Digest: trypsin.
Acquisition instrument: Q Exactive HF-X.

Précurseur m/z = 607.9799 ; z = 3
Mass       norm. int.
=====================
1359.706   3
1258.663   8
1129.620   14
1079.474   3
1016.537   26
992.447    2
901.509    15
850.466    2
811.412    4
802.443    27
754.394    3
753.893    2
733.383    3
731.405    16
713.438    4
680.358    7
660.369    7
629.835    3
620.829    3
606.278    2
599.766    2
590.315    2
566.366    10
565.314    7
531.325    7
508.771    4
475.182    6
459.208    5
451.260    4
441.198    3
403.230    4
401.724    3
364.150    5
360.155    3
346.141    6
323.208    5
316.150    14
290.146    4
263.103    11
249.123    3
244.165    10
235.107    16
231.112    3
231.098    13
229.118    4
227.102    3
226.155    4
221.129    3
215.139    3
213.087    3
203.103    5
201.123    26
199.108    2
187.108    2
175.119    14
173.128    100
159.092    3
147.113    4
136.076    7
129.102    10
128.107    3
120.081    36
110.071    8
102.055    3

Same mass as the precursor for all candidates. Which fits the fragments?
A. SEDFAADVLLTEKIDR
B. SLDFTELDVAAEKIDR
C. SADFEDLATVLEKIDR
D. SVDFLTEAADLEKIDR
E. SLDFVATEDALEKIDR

B, sequence SLDFTELDVAAEKIDR. Matched ions (b and y): 5 for A, 22 for B, 5 for C, 6 for D and 11 for E.

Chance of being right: 99%
Marked peaks:
175.119	y1
290.146	y2
403.230	y3
531.325	y4
660.369	y5
731.405	y6
802.443	y7
401.724	y7 2+
901.509	y8
451.260	y8 2+
1016.537	y9
508.771	y9 2+
1129.620	y10
565.314	y10 2+
1258.663	y11
629.835	y11 2+
1359.706	y12
680.358	y12 2+
753.893	y13 2+
811.412	y14 2+
201.123	b2
316.150	b3
620.829	y11-H2O 2+
173.128	a2
203.103	TE-CO internal
213.087	TE-H2O internal
221.129	FT-CO internal
229.118	LD internal
231.098	TE internal
231.112	FT-H2O internal
235.107	DF-CO internal
249.123	FT internal
263.103	DF internal
346.141	DFT-H2O internal
364.150	DFT internal
459.208	TELD internal
102.055	imm(E)
120.081	imm(F)
754.394	y13 2+ M+1